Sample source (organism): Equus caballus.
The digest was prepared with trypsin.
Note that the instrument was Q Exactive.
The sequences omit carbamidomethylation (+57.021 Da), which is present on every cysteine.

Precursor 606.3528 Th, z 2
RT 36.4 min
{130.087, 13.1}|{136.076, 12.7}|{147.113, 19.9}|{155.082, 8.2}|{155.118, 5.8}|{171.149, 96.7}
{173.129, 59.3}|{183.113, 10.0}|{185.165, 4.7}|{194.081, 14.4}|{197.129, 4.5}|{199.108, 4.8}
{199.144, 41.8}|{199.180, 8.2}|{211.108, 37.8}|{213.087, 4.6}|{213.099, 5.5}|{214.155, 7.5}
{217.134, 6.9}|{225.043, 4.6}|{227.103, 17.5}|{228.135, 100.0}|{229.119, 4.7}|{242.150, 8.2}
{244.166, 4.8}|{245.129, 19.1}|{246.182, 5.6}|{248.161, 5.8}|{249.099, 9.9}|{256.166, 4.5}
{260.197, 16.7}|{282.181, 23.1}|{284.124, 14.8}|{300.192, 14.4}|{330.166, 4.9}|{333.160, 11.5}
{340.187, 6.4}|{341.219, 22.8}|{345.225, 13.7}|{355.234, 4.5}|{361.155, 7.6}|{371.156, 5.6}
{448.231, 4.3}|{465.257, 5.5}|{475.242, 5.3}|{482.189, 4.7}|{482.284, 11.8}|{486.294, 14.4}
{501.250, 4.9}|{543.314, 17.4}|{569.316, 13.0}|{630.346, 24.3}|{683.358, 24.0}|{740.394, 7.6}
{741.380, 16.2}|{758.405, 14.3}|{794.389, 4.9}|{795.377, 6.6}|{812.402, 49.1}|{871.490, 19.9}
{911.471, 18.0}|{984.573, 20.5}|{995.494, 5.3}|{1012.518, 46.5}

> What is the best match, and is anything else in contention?
VQLIQSGPELK
Certainty: 99%

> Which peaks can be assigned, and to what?
130.087 = y_1-NH3, 147.113 = y_1, 211.108 = b_2-NH3, 228.135 = b_2, 260.197 = y_2, 284.124 = int GPE, 340.187 = int PEL, 341.219 = b_3, 355.234 = int QLI, 371.156 = int SGPE, 486.294 = y_4, 543.314 = y_5, 630.346 = y_6, 740.394 = y_7-H2O, 741.380 = y_7-NH3, 758.405 = y_7, 871.490 = y_8, 984.573 = y_9

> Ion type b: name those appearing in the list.
b2 and b3.